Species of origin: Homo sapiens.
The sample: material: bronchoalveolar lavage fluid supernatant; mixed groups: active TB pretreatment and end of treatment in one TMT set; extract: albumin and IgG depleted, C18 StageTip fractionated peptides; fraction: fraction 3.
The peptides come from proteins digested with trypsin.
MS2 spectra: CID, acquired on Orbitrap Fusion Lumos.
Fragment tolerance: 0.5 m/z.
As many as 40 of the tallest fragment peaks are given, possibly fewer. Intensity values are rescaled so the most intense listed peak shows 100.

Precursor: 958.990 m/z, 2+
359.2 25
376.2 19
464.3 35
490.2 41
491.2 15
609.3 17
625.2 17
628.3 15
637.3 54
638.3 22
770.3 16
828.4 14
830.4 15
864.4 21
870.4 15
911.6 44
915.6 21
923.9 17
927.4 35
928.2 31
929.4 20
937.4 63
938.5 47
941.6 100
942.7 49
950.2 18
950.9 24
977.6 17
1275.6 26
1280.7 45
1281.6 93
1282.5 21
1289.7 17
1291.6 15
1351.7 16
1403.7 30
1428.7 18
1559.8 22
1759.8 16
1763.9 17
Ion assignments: b1 (359.2); b2 (490.2); b2 iso1 (491.2); a3 (609.3); b3 (637.3); b3 iso1 (638.3); y8 (870.4); y9 (941.6); y9 iso1 (942.7); parent-18(2+) (950.2); y12 (1280.7)
Interpretation: [+229.1629]-EMFPIEAGAINPENR (0.85)
Modifications: a TMT 6/10/11-plex tag on the N-terminus | Elemental formula: C81[13C]4H134N21[15N]O26S | Theoretical neutral mass: 1915.9665 Da | Explained intensity: 34% | Backbone bonds with an ion: 5 of 14 | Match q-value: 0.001 | Neutral mass: 1915.965 Da | Residues the ladder does not order: P4-E6, G8-R15